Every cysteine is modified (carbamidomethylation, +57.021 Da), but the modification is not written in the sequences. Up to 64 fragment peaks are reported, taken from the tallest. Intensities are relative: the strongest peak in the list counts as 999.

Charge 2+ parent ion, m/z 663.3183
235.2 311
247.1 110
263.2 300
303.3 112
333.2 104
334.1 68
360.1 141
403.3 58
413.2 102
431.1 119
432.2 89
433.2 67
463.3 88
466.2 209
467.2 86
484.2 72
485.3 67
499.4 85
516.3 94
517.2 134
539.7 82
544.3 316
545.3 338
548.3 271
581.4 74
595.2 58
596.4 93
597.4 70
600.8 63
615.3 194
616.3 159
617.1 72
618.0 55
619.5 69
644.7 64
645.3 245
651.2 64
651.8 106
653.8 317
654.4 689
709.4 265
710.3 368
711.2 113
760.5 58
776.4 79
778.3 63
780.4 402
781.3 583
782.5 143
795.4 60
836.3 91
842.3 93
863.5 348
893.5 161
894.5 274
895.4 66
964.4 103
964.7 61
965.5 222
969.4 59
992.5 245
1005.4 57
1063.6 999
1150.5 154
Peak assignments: 333.2 y2 +WK; 548.3 y4 +SQ; 776.4 y6 +DL; 863.5 y7 +S; 992.5 y8 +E; 1063.6 y9 +A; 263.2 b2 +YV; 463.3 b4 +AE; 778.3 b7 +SDL; 760.5 b7-H2O; 235.2 a2; 965.5 a9; 654.4 p-H2O(2+)
ID: YVAESDLSQWK
Chance of being right: 99%
Modifications: none | Molecular formula: C60H88N14O20 | Precursor mass error: -5.9 ppm | Intensity explained: 35% | Bonds covered: 6 of 10 | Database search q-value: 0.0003 | Source protein: Sec16 Sec23-binding domain-containing protein (AB1Y20_015394, A0AB34K0E0) | Protein positions: 629-639 | Taxon: Prymnesium parvum | Measured neutral mass: 1324.622 Da

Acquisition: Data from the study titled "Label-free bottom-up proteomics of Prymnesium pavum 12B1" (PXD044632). The sample was prepared from Prymnesium parvum. Sample conditions: strain: 12B1; material: lyophilized cell pellet; extract: tryptic peptides (urea/SDS lysate). The enzyme used for digestion was trypsin. Mass spectrometer Orbitrap Fusion, fragmentation CID. MS2 resolution: low (0.5 m/z tolerance).